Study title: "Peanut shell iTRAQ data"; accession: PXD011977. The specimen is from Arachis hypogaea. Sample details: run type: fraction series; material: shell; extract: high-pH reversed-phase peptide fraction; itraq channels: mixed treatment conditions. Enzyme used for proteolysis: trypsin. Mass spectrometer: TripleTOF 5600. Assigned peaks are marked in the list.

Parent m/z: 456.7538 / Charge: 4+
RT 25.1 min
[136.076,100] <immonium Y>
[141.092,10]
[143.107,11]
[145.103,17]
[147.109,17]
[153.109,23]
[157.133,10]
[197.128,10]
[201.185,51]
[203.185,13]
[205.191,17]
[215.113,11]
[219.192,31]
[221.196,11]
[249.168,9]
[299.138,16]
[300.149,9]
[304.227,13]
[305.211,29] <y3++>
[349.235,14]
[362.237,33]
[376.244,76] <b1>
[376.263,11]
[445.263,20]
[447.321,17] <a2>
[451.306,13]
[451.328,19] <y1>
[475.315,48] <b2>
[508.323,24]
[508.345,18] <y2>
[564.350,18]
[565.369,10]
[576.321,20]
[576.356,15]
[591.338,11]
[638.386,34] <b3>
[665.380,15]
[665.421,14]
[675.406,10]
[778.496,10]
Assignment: [iTRAQ8plex]-AVYYALDDTGK[iTRAQ8plex] (near certain, 99%)
PTMs: an iTRAQ 8-plex tag on the N-terminus and an iTRAQ 8-plex tag on K11 | Monoisotopic mass: 1822.9926 Da | Mass error: -3.6 ppm | Backbone bonds with an ion: 6 of 10 | Protein match: Ketol-acid reductoisomerase, chloroplastic (Ahy_B02g057799, A0A445ADB6) | Neutral mass: 1822.986 Da | Residues whose order the peaks leave open: Y4-D8